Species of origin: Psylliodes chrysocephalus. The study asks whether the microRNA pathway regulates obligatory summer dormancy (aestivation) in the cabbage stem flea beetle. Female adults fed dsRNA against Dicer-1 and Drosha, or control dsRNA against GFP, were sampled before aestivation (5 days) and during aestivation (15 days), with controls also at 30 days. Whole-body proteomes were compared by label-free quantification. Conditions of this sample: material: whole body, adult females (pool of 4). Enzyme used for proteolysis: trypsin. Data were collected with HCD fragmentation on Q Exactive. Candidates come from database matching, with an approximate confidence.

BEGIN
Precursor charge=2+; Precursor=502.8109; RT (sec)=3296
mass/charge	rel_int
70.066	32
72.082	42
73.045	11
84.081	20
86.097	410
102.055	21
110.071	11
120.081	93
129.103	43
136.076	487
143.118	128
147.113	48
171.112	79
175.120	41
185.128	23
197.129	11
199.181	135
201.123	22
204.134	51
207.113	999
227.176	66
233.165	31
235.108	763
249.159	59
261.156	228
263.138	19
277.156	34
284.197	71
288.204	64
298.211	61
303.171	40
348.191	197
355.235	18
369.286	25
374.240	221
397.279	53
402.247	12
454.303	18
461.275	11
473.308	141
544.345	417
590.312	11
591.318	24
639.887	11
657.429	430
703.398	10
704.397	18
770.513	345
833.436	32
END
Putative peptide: AYLLAVLGGK, confident
PTMs: none
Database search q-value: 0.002
Source protein: Large ribosomal subunit protein P2 (PSYICH_LOCUS11894, A0A9P0GIB5)
Species: Psylliodes chrysocephalus
Precursor neutral mass: 1003.607 Da
Residues whose order the peaks leave open: A1-Y2
Fragment annotation: 72.082 = immonium V, 84.081 = immonium K-NH3, 86.097 = immonium L/I, 129.103 = y1-H2O, 136.076 = immonium Y, 143.118 = int(AV-CO), 147.113 = y1, 171.112 = int(AV), 185.128 = int(LA), 199.181 = int(LL-CO), 204.134 = y2, 207.113 = a2, 227.176 = int(LL), 235.108 = b2, 249.159 = int(YL-CO), 261.156 = y3, 277.156 = int(YL), 284.197 = int(LAV), 298.211 = int(LLA), 348.191 = b3, 374.240 = y4, 397.279 = int(LLAV), 461.275 = b4, 473.308 = y5, 544.345 = y6, 657.429 = y7, 770.513 = y8